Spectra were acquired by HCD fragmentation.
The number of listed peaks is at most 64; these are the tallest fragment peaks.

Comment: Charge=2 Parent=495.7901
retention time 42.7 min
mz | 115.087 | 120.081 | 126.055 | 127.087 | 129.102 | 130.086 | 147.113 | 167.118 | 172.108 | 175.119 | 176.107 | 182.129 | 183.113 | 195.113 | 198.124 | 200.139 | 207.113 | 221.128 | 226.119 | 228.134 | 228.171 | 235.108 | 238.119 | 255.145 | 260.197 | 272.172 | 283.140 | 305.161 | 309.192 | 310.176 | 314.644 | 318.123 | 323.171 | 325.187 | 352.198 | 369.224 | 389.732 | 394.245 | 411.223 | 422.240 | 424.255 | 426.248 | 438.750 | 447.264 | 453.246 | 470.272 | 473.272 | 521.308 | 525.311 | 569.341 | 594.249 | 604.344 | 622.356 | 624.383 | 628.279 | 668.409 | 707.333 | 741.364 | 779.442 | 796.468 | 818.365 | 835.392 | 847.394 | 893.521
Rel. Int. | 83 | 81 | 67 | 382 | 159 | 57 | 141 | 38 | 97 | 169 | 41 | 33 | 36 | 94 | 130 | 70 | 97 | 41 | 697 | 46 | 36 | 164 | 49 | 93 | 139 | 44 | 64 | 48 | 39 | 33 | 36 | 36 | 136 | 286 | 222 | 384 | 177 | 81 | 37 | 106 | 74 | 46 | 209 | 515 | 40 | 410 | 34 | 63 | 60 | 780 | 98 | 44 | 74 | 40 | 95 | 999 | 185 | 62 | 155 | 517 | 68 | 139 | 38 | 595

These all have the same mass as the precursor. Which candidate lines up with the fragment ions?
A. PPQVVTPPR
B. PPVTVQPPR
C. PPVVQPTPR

Answer: A, PPQVVTPPR.

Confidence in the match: firm
Fragment ions:
- y(6), 668.409
- y(5), 569.341
- internal PQ, 226.119
- y(8), 893.521
- y(7), 796.468
- y(8) 2+, 447.264
- y(4), 470.272
- y(3), 369.224
- internal PQV, 325.187
- y(3)-NH3, 352.198
- y(8)-NH3 2+, 438.750
- y(7)-H2O 2+, 389.732
- y(1), 175.119
- y(7)-NH3, 779.442
- b(3), 323.171
- internal PQ-CO, 198.124
- b(4), 422.240
- b(2), 195.113
- y(2)-NH3, 255.145
- a(4), 394.245
- b(6), 622.356
- internal PQVV, 424.255
- internal QV-CO, 200.139
- b(5), 521.308
- b(3)-H2O, 305.161
- internal QV, 228.134
- y(2), 272.172
- b(6)-H2O, 604.344
- y(4)-NH3, 453.246
- a(2), 167.118